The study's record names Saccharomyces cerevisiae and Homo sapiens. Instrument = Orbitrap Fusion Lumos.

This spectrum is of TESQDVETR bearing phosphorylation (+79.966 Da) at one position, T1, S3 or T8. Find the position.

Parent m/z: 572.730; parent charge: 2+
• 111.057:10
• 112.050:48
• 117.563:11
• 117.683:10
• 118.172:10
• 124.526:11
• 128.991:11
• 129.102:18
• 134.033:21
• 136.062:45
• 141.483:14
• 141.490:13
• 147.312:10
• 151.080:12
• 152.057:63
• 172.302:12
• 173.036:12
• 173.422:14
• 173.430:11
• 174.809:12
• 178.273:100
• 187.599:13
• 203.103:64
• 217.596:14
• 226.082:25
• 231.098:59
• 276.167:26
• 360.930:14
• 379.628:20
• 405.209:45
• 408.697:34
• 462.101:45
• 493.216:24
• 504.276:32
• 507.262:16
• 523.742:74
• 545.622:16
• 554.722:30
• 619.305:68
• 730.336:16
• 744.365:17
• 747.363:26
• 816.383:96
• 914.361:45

The modified site is S3, giving TES[Phospho]QDVETR. Judged by b2 at 231.098 and y7 at 914.361, the fit is to S3 and not to T1. Ion(s) y3 at 405.209, y4 at 504.276 and y5 at 619.305: match for S3, no match for T8.

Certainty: 0.99
Peak identities:
203.103 → a2
231.098 → b2
276.167 → y2
405.209 → y3
408.697 → y7-H3PO4^2
504.276 → y4
523.742 → precursor-H3PO4^2
619.305 → y5
730.336 → y6-NH3
747.363 → y6
816.383 → y7-H3PO4
914.361 → y7